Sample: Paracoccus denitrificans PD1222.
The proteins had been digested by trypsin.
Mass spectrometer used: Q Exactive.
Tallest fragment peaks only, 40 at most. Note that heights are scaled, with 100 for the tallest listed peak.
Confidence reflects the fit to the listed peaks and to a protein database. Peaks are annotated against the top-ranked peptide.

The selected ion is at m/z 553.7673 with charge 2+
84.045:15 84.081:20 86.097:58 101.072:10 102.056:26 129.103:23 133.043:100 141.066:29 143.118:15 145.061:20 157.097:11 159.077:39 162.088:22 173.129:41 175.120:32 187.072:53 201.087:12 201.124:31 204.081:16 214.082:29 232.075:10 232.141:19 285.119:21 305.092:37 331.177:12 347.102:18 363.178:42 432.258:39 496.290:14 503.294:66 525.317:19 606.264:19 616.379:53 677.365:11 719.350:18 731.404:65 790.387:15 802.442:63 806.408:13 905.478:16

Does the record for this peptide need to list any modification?
Yes, modified as follows: carbamidomethylation on C3.

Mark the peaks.
* 175.120 = y1 +R
* 232.141 = y2 +G
* 432.258 = y4 +SI
* 503.294 = y5 +A
* 616.379 = y6 +L
* 731.404 = y7 +D
* 802.442 = y8 +A
* 145.061 = b2 +SG
* 305.092 = b3 +C[Carbamidomethyl]
* 347.102 = internal C[Carbamidomethyl]AD
* 86.097 = immonium L/I
* 133.043 = immonium C(cam)

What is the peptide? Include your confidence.
* SGC[Carbamidomethyl]ADLASIGR: 0.99

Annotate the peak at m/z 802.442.
The identity of the m/z 802.442 peak is y8: the last 8 residues (ADLASIGR), charge 1+.

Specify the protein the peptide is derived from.
Transcriptional regulator, IclR family (Pden_4923, A1BBT9), residues 30 to 40.

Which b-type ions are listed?
b2 and b3.

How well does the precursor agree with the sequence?
+1.3 ppm, based on a calculated m/z of 553.7666.